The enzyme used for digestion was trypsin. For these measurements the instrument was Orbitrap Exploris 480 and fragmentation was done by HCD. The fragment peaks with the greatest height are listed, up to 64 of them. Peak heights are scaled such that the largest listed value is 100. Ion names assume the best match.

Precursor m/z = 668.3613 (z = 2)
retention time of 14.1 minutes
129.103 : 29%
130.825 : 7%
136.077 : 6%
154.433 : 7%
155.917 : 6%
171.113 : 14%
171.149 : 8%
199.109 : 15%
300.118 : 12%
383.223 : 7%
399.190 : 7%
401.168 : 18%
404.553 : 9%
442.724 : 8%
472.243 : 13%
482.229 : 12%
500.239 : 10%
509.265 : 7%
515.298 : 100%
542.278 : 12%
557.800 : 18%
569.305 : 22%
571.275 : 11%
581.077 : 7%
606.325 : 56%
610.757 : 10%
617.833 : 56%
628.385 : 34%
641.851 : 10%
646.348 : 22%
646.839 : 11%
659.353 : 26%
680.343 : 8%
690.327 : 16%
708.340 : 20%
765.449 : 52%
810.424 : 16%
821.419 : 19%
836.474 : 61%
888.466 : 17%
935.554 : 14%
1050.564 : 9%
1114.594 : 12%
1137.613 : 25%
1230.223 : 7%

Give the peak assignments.
y5 (515.298), y6 +I (628.385), y7 +H (765.449), y7 2+ (383.223), y8 +A (836.474), y9 +V (935.554), y10 +D (1050.564), y11 +S (1137.613), y11 2+ (569.305), y12 2+ +P (617.833), b2 +TP (199.109), b4 +SD (401.168), b5 +V (500.239), b6 +A (571.275), b7 +H (708.340), b8 +I (821.419), b5-H2O (482.229), b7-H2O (690.327), a2 (171.113), a5 (472.243), a7 (680.343), parent-H2O 2+ (659.353), int PSD (300.118), int PSDV (399.190)

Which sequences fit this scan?
TPSDVAHIPTAAR, 0.99

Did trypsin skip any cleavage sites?
Count: 0.

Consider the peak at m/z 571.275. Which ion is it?
The identity of the m/z 571.275 peak is b6: the first 6 residues (TPSDVA), charge 1+.